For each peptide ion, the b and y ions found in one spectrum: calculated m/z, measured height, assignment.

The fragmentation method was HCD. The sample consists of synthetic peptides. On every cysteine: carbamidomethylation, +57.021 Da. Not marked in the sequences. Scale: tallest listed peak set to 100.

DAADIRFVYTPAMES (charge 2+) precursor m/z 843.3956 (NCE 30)
106.050 ... 6.0% [y(1)]
187.071 ... 13.0% [b(2)]
235.092 ... 13.0% [y(2)]
258.108 ... 5.0% [b(3)]
366.133 ... 22.0% [y(3)]
373.135 ... 9.0% [b(4)]
437.170 ... 2.0% [y(4)]
444.732 ... 3.0% [b(8)++]
486.219 ... 2.0% [b(5)]
526.264 ... 5.0% [b(9)++]
534.223 ... 81.0% [y(5)]
576.788 ... 14.0% [b(10)++]
635.271 ... 18.0% [y(6)]
642.321 ... 11.0% [b(6)]
660.833 ... 11.0% [b(12)++]
726.353 ... 2.0% [b(13)++]
789.389 ... 7.0% [b(7)]
888.457 ... 36.0% [b(8)]
1051.521 ... 48.0% [b(9)]
1152.568 ... 100.0% [b(10)]
1200.572 ... 5.0% [y(10)]
1313.656 ... 2.0% [y(11)]
1320.658 ... 45.0% [b(12)]
1428.683 ... 2.0% [y(12)]
1451.699 ... 20.0% [b(13)]

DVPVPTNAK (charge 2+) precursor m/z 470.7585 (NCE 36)
147.113 ... 2.0% [y(1)]
215.103 ... 4.0% [b(2)]
218.150 ... 2.0% [y(2)]
265.650 ... 5.0% [y(5)++]
312.155 ... 1.0% [b(3)]
332.193 ... 10.0% [y(3)]
363.711 ... 1.0% [y(7)++]
433.241 ... 7.0% [y(4)]
530.293 ... 100.0% [y(5)]
629.362 ... 6.0% [y(6)]
726.414 ... 8.0% [y(7)]

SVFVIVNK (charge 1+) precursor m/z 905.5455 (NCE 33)
147.113 ... 7.0% [y(1)]
187.108 ... 12.0% [b(2)]
261.156 ... 24.0% [y(2)]
334.176 ... 100.0% [b(3)]
360.224 ... 37.0% [y(3)]
433.245 ... 91.0% [b(4)]
473.308 ... 23.0% [y(4)]
546.329 ... 27.0% [b(5)]
572.377 ... 7.0% [y(5)]
645.397 ... 4.0% [b(6)]
719.445 ... 4.0% [y(6)]

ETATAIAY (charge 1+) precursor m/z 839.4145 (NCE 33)
182.081 ... 8.3% [y(1)]
231.098 ... 18.8% [b(2)]
253.118 ... 29.2% [y(2)]
302.135 ... 58.3% [b(3)]
366.202 ... 6.2% [y(3)]
403.182 ... 39.6% [b(4)]
474.219 ... 100.0% [b(5)]
587.304 ... 25.0% [b(6)]
658.341 ... 8.3% [b(7)]

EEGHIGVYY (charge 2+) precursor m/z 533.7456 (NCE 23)
182.081 ... 100.0% [y(1)]
259.092 ... 3.0% [b(2)]
345.145 ... 63.0% [y(2)]
361.677 ... 2.0% [b(7)++]
443.209 ... 7.0% [b(8)++]
444.213 ... 1.0% [y(3)]
453.173 ... 3.0% [b(4)]
566.257 ... 4.0% [b(5)]
614.318 ... 1.0% [y(5)]
623.278 ... 4.0% [b(6)]
722.347 ... 51.0% [b(7)]
808.399 ... 9.0% [y(7)]
885.410 ... 60.0% [b(8)]
937.441 ... 1.0% [y(8)]

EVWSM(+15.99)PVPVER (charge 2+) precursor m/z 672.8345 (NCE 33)
175.119 ... 9.0% [y(1)]
229.118 ... 6.0% [b(2)]
304.162 ... 2.0% [y(2)]
348.706 ... 1.0% [y(6)++]
415.198 ... 4.0% [b(3)]
422.223 ... 4.0% [y(7)++]
500.283 ... 34.0% [y(4)]
502.230 ... 4.0% [b(4)]
558.779 ... 2.0% [y(9)++]
599.351 ... 3.0% [y(5)]
649.265 ... 1.0% [b(5)]
696.404 ... 100.0% [y(6)]
843.439 ... 10.0% [y(7)]
930.471 ... 19.0% [y(8)]
1116.551 ... 4.0% [y(9)]

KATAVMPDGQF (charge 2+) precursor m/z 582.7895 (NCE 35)
166.086 ... 80.0% [y(1)]
200.139 ... 11.0% [b(2)]
294.145 ... 6.0% [y(2)]
301.187 ... 12.0% [b(3)]
351.166 ... 3.0% [y(3)]
372.224 ... 14.0% [b(4)]
471.293 ... 65.0% [b(5)]
563.246 ... 36.0% [y(5)]
602.333 ... 100.0% [b(6)]
694.286 ... 16.0% [y(6)]
699.386 ... 4.0% [b(7)]
814.413 ... 17.0% [b(8)]
871.434 ... 15.0% [b(9)]
999.493 ... 11.0% [b(10)]

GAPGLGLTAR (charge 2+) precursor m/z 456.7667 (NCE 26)
129.066 ... 2.0% [b(2)]
283.140 ... 1.0% [b(4)]
347.204 ... 2.0% [y(3)]
392.737 ... 100.0% [y(8)++]
396.224 ... 2.0% [b(5)]
460.288 ... 2.0% [y(4)]
517.309 ... 16.0% [y(5)]
630.393 ... 6.0% [y(6)]
687.415 ... 13.0% [y(7)]
784.468 ... 5.0% [y(8)]

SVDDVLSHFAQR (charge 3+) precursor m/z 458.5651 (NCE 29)
175.119 ... 5.0% [y(1)]
187.108 ... 22.0% [b(2)]
302.135 ... 7.0% [b(3)]
303.178 ... 3.0% [y(2)]
329.675 ... 11.0% [y(5)++]
373.191 ... 14.0% [y(6)++]
374.215 ... 8.0% [y(3)]
417.162 ... 2.0% [b(4)]
429.733 ... 19.0% [y(7)++]
479.267 ... 17.0% [y(8)++]
521.283 ... 19.0% [y(4)]
536.780 ... 14.0% [y(9)++]
594.294 ... 100.0% [y(10)++]
643.828 ... 3.0% [y(11)++]
658.342 ... 21.0% [y(5)]
745.374 ... 44.0% [y(6)]
858.458 ... 18.0% [y(7)]
957.526 ... 2.0% [y(8)]

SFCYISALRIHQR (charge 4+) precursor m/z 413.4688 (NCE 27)
175.119 ... 10.0% [y(1)]
235.108 ... 6.0% [b(2)]
303.178 ... 2.0% [y(2)]
327.530 ... 4.0% [y(8)+++]
395.138 ... 6.0% [b(3)]
411.756 ... 9.0% [y(6)++]
440.236 ... 2.0% [y(3)]
447.275 ... 15.0% [y(7)++]
472.922 ... 6.0% [y(11)+++]
490.791 ... 100.0% [y(8)++]
547.333 ... 49.0% [y(9)++]
553.320 ... 3.0% [y(4)]
558.202 ... 1.0% [b(4)]
628.865 ... 17.0% [y(10)++]
708.880 ... 3.0% [y(11)++]

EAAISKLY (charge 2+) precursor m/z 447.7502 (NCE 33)
182.081 ... 86.0% [y(1)]
201.087 ... 28.0% [b(2)]
272.124 ... 9.0% [b(3)]
295.165 ... 33.0% [y(2)]
312.192 ... 9.0% [y(5)++]
423.260 ... 25.0% [y(3)]
510.292 ... 100.0% [y(4)]
600.335 ... 62.0% [b(6)]
623.376 ... 19.0% [y(5)]
694.413 ... 16.0% [y(6)]
713.419 ... 48.0% [b(7)]